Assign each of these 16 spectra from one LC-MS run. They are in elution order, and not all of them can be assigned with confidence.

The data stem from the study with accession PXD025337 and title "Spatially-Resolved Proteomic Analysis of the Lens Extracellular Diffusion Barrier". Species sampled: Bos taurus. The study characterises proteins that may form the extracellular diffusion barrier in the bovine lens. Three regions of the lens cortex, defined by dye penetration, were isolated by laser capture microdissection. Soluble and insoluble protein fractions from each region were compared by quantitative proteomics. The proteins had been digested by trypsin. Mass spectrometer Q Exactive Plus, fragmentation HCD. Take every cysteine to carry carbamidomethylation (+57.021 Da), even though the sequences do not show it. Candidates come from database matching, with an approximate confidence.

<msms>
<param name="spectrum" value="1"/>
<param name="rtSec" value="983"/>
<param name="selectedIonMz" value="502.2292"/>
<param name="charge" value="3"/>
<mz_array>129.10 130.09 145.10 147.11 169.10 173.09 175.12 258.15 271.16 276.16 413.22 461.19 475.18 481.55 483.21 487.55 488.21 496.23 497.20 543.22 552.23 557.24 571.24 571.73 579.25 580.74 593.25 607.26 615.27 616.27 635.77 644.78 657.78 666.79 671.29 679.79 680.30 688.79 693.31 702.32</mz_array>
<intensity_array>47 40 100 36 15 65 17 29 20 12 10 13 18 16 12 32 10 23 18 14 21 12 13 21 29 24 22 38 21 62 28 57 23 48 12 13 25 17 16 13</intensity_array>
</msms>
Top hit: TATPQQAQEVHEK, carrying a calcium ion in place of two protons (+37.947 Da) at an undetermined site, strong, 90%
Interpreted peaks: 147.11 -> y_1, 276.16 -> y_2, 413.22 -> y_3, 616.27 -> y_10^2, 702.32 -> y_12^2, 173.09 -> b_2, 615.27 -> b_11^2, 679.79 -> b_12^2, 129.10 -> y_1-18, 130.09 -> y_1-17, 258.15 -> y_2-18, 607.26 -> y_10-18^2, 693.31 -> y_12-18^2, 145.10 -> a_2, 496.23 -> precursor-18^3

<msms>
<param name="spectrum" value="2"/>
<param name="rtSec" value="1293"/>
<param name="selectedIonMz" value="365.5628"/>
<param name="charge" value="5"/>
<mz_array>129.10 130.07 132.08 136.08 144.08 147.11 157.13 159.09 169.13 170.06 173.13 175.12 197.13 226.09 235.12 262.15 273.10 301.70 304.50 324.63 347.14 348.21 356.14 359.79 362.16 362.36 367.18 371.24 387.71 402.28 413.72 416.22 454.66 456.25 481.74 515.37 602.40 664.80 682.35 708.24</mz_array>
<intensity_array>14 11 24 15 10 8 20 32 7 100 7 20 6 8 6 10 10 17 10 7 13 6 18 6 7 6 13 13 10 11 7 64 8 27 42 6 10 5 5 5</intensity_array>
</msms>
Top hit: WN[+0.9840]GHNDHMGSCRPVR, strong, 90%
Matched intensity: 35%
Backbone bonds with an ion: 7 of 14
Interpreted peaks: 175.12 -> y_1, 371.24 -> y_3, 387.71 -> y_6^2, 416.22 -> y_7^2, 481.74 -> y_8^2, 367.18 -> y_9^3, 664.80 -> y_11^2, 708.24 -> b_6-17, 362.16 -> precursor-17^5, 159.09 -> immonium W, 362.36 -> precursor-17^5 isotope

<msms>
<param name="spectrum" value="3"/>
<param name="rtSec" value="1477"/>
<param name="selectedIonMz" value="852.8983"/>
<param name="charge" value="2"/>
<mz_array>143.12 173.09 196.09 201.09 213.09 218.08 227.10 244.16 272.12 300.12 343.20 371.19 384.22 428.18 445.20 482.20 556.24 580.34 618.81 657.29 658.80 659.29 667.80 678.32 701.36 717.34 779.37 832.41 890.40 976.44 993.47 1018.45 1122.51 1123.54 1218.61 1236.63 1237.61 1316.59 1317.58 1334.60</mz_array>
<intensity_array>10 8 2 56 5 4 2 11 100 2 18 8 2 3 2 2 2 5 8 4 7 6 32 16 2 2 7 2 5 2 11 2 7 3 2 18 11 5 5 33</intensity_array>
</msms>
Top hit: AEAVPN[+0.9840]SQQTPVGT[+79.9663]PK, strong, 85%; alternatively something unlisted, very weak, 15%
Matched intensity: 89%
Backbone bonds with an ion: 8 of 15
Interpreted peaks: 244.16 -> y_2, 482.20 -> y_4, 678.32 -> y_6, 779.37 -> y_7, 1122.51 -> y_10, 1334.60 -> y_12, 667.80 -> y_12^2, 717.34 -> y_13^2, 201.09 -> b_2, 272.12 -> b_3, 371.19 -> b_4, 384.22 -> y_4-98, 580.34 -> y_6-98, 890.40 -> y_8-17, 1018.45 -> y_9-17, 1236.63 -> y_12-98, 1316.59 -> y_12-18, 1317.58 -> y_12-17, 618.81 -> y_12-98^2, 658.80 -> y_12-18^2, 659.29 -> y_12-17^2, 173.09 -> a_2, 343.20 -> a_4, 213.09 -> internal PN[+0.9840], 300.12 -> internal PN[+0.9840]S, 428.18 -> internal PN[+0.9840]SQ, 445.20 -> internal SQQT, 556.24 -> internal PN[+0.9840]SQQ, 657.29 -> internal PN[+0.9840]SQQT

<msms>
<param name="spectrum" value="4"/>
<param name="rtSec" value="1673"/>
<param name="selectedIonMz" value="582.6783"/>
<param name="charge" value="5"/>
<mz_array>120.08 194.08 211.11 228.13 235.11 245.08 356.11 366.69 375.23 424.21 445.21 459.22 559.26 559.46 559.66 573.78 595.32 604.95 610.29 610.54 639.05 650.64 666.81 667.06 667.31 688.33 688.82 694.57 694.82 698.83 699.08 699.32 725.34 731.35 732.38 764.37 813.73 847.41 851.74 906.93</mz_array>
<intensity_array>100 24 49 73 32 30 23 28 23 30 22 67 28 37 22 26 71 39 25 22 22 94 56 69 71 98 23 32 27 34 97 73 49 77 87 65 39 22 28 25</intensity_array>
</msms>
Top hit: VQEDFVEIHGKHN[+0.9840]ERQDDHGYISR, moderate, 70%; alternatively VQEDFVEIHGKHNERQ[+0.9840]DDHGYISR, very weak, 15%; alternatively something unlisted, very weak, 15%
Interpreted peaks under the best match: 375.23 -> y_3, 595.32 -> y_5, 732.38 -> y_6, 366.69 -> y_6^2, 847.41 -> y_7, 424.21 -> y_7^2, 688.33 -> y_11^2, 459.22 -> y_11^3, 906.93 -> y_15^2, 604.95 -> y_15^3, 650.64 -> y_16^3, 731.35 -> y_18^3, 764.37 -> y_19^3, 851.74 -> y_21^3, 228.13 -> b_2, 211.11 -> b_2-17, 245.08 -> internal ED, 120.08 -> immonium F

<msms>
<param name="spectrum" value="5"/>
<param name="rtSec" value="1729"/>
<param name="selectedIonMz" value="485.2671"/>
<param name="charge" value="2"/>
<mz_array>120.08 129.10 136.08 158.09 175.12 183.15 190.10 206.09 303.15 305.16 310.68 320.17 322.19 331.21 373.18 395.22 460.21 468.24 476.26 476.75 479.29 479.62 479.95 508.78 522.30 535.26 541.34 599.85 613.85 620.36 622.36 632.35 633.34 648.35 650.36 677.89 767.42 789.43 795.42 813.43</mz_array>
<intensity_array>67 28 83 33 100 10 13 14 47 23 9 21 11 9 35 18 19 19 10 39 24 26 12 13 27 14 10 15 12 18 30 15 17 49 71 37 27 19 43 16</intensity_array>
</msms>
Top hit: YRQSLFR, very strong, 98%
Matched intensity: 68%
Backbone bonds with an ion: 5 of 6
Peptide ends: one end was not made by the enzyme
Interpreted peaks: 175.12 -> y_1, 322.19 -> y_2, 522.30 -> y_4, 650.36 -> y_5, 320.17 -> b_2, 535.26 -> b_4, 648.35 -> b_5, 795.42 -> b_6, 158.09 -> y_1-17, 305.16 -> y_2-17, 632.35 -> y_5-18, 633.34 -> y_5-17, 789.43 -> y_6-17, 395.22 -> y_6-17^2, 303.15 -> b_2-17, 620.36 -> a_5, 767.42 -> a_6, 476.26 -> precursor-18^2, 476.75 -> precursor-17^2, 120.08 -> immonium F, 136.08 -> immonium Y

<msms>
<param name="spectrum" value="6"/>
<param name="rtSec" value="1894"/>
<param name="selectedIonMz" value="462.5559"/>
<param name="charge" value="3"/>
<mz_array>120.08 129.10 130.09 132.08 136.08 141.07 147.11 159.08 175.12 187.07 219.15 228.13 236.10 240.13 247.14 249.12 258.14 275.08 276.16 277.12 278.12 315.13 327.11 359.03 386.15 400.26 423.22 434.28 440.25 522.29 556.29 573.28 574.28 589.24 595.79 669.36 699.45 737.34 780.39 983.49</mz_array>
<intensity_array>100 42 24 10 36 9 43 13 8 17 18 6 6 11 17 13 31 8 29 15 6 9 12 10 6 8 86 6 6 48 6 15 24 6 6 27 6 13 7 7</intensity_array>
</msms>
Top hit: NCKGEQFVFEK, very strong, 99%
Matched intensity: 74%
Backbone bonds with an ion: 8 of 10
Peptide ends: one end was not made by the enzyme
Interpreted peaks: 147.11 -> y_1, 276.16 -> y_2, 423.22 -> y_3, 522.29 -> y_4, 669.36 -> y_5, 983.49 -> y_8, 556.29 -> y_9^2, 275.08 -> b_2, 589.24 -> b_5, 129.10 -> y_1-18, 130.09 -> y_1-17, 258.14 -> y_2-18, 780.39 -> y_6-17, 386.15 -> b_3-17, 159.08 -> internal GE-28, 187.07 -> internal GE, 219.15 -> internal FV-28, 247.14 -> internal FV, 249.12 -> internal FE-28, 277.12 -> internal FE, 315.13 -> internal GEQ, 120.08 -> immonium F

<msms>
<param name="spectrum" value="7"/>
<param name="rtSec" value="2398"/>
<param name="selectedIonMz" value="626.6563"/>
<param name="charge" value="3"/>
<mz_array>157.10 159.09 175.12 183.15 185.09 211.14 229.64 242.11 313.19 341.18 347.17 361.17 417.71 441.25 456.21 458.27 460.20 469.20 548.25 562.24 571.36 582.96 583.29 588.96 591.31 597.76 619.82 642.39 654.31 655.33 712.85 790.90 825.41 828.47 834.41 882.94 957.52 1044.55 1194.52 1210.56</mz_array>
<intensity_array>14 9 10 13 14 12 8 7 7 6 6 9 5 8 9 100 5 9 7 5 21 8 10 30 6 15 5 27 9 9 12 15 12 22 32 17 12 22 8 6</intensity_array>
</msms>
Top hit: IPSGVDAGHSEWAIPVSR, moderate, 75%; alternatively something unlisted, very weak, 25%
Interpreted peaks: 175.12 -> y_1, 458.27 -> y_4, 229.64 -> y_4^2, 571.36 -> y_5, 642.39 -> y_6, 828.47 -> y_7, 957.52 -> y_8, 1044.55 -> y_9, 591.31 -> y_10^2, 619.82 -> y_11^2, 655.33 -> y_12^2, 712.85 -> y_13^2, 790.90 -> y_15^2, 882.94 -> y_17^2, 588.96 -> y_17^3, 211.14 -> b_2, 834.41 -> b_9, 417.71 -> b_9^2, 654.31 -> b_13^2, 441.25 -> y_4-17, 313.19 -> y_6-17^2, 825.41 -> y_16-18^2, 183.15 -> a_2, 157.10 -> internal GV, 185.09 -> internal PS, 242.11 -> internal PSG, 341.18 -> internal PSGV, 456.21 -> internal PSGVD, 159.09 -> immonium W

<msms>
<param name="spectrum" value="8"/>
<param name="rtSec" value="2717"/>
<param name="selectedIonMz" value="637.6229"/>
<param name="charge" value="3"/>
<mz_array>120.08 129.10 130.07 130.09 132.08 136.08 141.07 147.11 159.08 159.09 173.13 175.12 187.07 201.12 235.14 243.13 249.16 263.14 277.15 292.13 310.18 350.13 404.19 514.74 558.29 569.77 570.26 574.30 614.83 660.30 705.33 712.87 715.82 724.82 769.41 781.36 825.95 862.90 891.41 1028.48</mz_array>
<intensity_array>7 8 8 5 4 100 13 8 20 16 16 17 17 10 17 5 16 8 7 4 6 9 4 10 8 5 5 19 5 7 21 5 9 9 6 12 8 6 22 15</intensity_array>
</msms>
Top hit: GEYLEYQHWMGLNDR, moderate, 75%; alternatively something unlisted, very weak, 25%
Interpreted peaks: 175.12 -> y_1, 404.19 -> y_3, 574.30 -> y_5, 705.33 -> y_6, 891.41 -> y_7, 1028.48 -> y_8, 514.74 -> y_8^2, 660.30 -> y_10^2, 724.82 -> y_11^2, 781.36 -> y_12^2, 862.90 -> y_13^2, 187.07 -> b_2, 350.13 -> b_3, 569.77 -> y_9-18^2, 570.26 -> y_9-17^2, 715.82 -> y_11-18^2, 159.08 -> a_2, 243.13 -> internal LE, 249.16 -> internal YL-28, 277.15 -> internal YL, 292.13 -> internal YQ, 136.08 -> immonium Y, 159.09 -> immonium W

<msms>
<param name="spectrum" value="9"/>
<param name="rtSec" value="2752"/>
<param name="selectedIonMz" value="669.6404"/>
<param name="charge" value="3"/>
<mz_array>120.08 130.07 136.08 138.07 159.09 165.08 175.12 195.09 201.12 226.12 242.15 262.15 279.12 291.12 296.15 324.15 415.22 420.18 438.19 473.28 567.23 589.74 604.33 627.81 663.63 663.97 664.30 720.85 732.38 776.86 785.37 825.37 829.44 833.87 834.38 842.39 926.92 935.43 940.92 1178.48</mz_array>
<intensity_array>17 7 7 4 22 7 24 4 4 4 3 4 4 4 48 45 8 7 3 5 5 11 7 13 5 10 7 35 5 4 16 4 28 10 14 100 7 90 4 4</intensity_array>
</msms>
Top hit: no confident match

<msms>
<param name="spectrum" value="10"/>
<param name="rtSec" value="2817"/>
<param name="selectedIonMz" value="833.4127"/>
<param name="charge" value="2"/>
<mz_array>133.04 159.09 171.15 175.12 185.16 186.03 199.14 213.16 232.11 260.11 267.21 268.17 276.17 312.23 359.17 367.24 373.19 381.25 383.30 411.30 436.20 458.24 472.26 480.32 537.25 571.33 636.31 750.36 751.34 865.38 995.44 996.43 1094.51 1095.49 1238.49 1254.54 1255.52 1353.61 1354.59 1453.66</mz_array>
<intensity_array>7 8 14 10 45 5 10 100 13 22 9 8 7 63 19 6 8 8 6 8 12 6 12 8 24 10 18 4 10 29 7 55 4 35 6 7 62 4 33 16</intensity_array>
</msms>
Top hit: LVVVCVMNN[+0.9840]VTCTR, moderate, 70%; alternatively LVVVCVMN[+0.9840]NVTCTR, very weak, 25%
Interpreted peaks under the best match: 175.12 -> y_1, 276.17 -> y_2, 436.20 -> y_3, 537.25 -> y_4, 636.31 -> y_5, 751.34 -> y_6, 865.38 -> y_7, 996.43 -> y_8, 1095.49 -> y_9, 1255.52 -> y_10, 1354.59 -> y_11, 1453.66 -> y_12, 213.16 -> b_2, 312.23 -> b_3, 411.30 -> b_4, 571.33 -> b_5, 1238.49 -> y_10-17, 185.16 -> a_2, 383.30 -> a_4, 171.15 -> internal VV-28, 199.14 -> internal VV, 232.11 -> internal VC-28, 260.11 -> internal VC, 359.17 -> internal VVC, 458.24 -> internal VVVC, 133.04 -> immonium C(cam)

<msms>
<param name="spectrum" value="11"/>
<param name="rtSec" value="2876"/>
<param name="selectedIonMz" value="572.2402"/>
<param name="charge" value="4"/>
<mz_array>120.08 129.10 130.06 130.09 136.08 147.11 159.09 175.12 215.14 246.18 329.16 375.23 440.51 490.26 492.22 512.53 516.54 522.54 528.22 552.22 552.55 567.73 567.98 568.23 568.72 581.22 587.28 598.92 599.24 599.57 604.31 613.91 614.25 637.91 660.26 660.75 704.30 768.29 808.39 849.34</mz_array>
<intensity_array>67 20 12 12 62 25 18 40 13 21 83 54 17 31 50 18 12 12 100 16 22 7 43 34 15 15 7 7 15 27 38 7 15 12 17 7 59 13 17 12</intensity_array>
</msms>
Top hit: RGDYPDYQQWMGFNDSIR with a calcium ion in place of two protons (+37.947 Da) (unlocalised), strong, 90%
Interpreted peaks: 175.12 -> y_1, 375.23 -> y_3, 490.26 -> y_4, 604.31 -> y_5, 808.39 -> y_7, 849.34 -> y_13^2, 329.16 -> b_3, 492.22 -> b_4, 581.22 -> b_9^2, 768.29 -> b_12^2, 587.28 -> y_5-17, 567.98 -> precursor-17^4, 120.08 -> immonium F, 136.08 -> immonium Y, 159.09 -> immonium W, 568.23 -> precursor-17^4 isotope

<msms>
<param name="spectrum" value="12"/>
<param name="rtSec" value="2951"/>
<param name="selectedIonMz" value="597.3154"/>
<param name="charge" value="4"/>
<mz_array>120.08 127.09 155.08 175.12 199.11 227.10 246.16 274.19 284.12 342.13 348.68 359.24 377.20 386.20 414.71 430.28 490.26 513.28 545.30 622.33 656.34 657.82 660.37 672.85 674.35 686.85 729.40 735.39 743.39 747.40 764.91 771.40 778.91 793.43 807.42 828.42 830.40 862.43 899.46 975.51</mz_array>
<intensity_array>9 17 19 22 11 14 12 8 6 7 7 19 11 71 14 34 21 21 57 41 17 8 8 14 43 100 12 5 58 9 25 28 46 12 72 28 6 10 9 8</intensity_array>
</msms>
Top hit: RQLDAFQRLDELAGPEDALAR via the M+2 peak, very strong, 99%
Matched intensity: 84%
Backbone bonds with an ion: 12 of 20
Interpreted peaks: 175.12 -> y_1, 246.16 -> y_2, 359.24 -> y_3, 430.28 -> y_4, 545.30 -> y_5, 674.35 -> y_6, 771.40 -> y_7, 386.20 -> y_7^2, 828.42 -> y_8, 414.71 -> y_8^2, 899.46 -> y_9, 513.28 -> b_4, 622.33 -> b_10^2, 686.85 -> b_11^2, 743.39 -> b_12^2, 778.91 -> b_13^2, 807.42 -> b_14^2, 656.34 -> y_6-18, 377.20 -> y_7-18^2, 127.09 -> internal GP-28, 155.08 -> internal GP, 199.11 -> internal PE-28, 227.10 -> internal PE, 284.12 -> internal GPE, 342.13 -> internal PED, 120.08 -> immonium F

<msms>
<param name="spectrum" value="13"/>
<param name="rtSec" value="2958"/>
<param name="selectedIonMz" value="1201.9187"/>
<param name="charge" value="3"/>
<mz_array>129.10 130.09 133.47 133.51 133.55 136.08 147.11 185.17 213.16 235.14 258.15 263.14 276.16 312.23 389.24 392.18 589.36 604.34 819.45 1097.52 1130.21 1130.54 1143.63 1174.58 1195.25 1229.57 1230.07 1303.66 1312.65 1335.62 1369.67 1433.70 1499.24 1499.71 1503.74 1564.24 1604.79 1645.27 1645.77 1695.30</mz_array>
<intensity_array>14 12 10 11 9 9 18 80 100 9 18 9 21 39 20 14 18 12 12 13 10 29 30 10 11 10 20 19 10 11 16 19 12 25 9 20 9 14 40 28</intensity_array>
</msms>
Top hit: VIVYEMENFQ[+0.9840]GKRCELTAECPNLTESLLEK via the M+2 peak, weak, 60%; alternatively VIVYEMEN[+0.9840]FQGKRCELTAECPNLTESLLEK via the M+2 peak, very weak, 30%
Interpreted peaks under the best match: 147.11 -> y_1, 276.16 -> y_2, 389.24 -> y_3, 589.36 -> y_5, 819.45 -> y_7, 1143.63 -> y_10, 1303.66 -> y_11, 1503.74 -> y_13, 1604.79 -> y_14, 1174.58 -> y_20^2, 1312.65 -> y_22^2, 1369.67 -> y_23^2, 1499.71 -> y_25^2, 1564.24 -> y_26^2, 1645.77 -> y_27^2, 1097.52 -> y_27^3, 1695.30 -> y_28^2, 1130.54 -> y_28^3, 213.16 -> b_2, 312.23 -> b_3, 604.34 -> b_5, 1230.07 -> b_20^2, 1335.62 -> b_22^2, 129.10 -> y_1-18, 130.09 -> y_1-17, 258.15 -> y_2-18, 185.17 -> a_2, 1195.25 -> precursor-18^3, 235.14 -> internal VY-28, 263.14 -> internal VY, 392.18 -> internal VYE, 136.08 -> immonium Y

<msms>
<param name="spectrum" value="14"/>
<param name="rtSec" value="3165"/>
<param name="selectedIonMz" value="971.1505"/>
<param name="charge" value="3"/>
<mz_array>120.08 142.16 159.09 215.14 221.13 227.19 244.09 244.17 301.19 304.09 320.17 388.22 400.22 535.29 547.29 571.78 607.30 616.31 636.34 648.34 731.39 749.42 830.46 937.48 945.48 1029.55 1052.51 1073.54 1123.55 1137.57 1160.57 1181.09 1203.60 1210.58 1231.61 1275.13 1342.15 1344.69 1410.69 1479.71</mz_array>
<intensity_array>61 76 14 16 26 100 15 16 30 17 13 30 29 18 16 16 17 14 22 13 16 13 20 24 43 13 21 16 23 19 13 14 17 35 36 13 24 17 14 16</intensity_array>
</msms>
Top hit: none found

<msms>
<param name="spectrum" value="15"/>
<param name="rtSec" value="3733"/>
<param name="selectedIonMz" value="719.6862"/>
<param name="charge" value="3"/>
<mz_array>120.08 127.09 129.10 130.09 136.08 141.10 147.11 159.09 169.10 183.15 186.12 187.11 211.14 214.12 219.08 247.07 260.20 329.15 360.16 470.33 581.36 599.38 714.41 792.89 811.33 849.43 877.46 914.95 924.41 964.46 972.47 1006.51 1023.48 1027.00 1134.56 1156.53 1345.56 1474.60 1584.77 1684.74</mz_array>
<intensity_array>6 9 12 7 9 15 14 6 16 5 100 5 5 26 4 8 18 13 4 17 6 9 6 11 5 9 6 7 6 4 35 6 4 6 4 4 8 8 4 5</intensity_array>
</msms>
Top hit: unassigned

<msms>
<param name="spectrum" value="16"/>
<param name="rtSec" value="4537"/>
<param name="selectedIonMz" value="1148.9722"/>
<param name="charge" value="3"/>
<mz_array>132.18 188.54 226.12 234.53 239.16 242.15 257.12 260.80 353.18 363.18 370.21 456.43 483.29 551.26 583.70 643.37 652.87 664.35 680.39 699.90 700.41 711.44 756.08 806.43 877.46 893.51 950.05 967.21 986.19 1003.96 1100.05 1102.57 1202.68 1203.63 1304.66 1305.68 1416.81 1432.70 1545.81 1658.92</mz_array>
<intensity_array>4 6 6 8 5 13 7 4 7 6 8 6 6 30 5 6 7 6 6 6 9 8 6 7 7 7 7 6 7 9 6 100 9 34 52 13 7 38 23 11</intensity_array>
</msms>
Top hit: KNLLEIQTYVTILQQIIQTTPQAAAITSGMR via the M+1 peak, strong, 90%
Matched intensity: 80%
Backbone bonds with an ion: 14 of 30
Interpreted peaks: 363.18 -> y_3, 551.26 -> y_5, 664.35 -> y_6, 806.43 -> y_8, 877.46 -> y_9, 1102.57 -> y_11, 1203.63 -> y_12, 1304.66 -> y_13, 1432.70 -> y_14, 1545.81 -> y_15, 1658.92 -> y_16, 711.44 -> b_6, 1202.68 -> b_10, 1416.81 -> b_12, 893.51 -> b_15^2, 950.05 -> b_16^2, 226.12 -> b_2-17, 643.37 -> b_11-18^2, 699.90 -> b_12-18^2, 700.41 -> b_12-17^2, 242.15 -> internal IQ, 257.12 -> internal QQ, 370.21 -> internal LQQ, 483.29 -> internal ILQQ